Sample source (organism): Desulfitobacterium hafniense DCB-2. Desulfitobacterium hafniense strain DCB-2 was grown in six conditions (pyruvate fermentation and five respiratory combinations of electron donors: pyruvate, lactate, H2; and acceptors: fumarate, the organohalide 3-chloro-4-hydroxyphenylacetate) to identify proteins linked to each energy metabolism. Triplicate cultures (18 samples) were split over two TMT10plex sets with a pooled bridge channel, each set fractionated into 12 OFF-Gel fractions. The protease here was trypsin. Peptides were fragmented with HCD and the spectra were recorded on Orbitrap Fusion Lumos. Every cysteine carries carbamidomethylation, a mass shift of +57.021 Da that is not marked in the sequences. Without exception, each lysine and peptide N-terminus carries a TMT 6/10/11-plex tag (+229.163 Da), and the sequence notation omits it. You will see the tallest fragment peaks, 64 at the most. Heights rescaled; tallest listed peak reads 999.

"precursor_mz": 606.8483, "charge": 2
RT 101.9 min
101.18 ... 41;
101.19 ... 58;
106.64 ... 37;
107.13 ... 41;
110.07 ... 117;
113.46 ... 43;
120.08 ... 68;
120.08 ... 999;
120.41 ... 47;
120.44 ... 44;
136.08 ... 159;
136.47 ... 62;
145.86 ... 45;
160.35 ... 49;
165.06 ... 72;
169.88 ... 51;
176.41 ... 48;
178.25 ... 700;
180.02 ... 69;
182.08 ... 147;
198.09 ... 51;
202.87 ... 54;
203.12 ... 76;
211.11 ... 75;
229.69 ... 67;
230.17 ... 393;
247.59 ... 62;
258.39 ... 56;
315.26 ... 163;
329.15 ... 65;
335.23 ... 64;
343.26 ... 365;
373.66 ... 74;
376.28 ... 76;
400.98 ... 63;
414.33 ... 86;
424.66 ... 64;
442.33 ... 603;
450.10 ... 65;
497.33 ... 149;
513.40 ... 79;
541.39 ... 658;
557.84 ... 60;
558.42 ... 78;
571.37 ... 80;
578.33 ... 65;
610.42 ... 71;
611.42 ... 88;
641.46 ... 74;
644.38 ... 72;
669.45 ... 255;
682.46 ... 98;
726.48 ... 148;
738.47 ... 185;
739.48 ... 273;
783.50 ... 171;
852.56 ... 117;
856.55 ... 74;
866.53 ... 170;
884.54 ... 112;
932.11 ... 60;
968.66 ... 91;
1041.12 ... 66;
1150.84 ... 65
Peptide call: IVVQGGTFY
Match confidence: confident
Next best: nothing close
PTMs: only the fixed ones
Molecular formula: C55[13C]4H90N11[15N]O15
Mass error: +5.5 ppm
Bonds covered: 8 of 8
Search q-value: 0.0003
Protein: CoA-substrate-specific enzyme activase (Dhaf_2933, B8FYN3)
Protein positions: 534-542
Taxon: Desulfitobacterium hafniense
Peptide ends: one end was not made by the enzyme
Labelled peaks:
Imm-F	120.08
b3+	541.39
b2+	442.33
cleaved tag	230.17
b1+	343.26
b4+	669.45
b6+	783.50
b7-H2O+	866.53
a1+	315.26
Imm-Y	136.08
b5+	726.48
y1+	182.08
b7+	884.54
a2+	414.33
a3+	513.40
a4+	641.46
a7+	856.55
y2+	329.15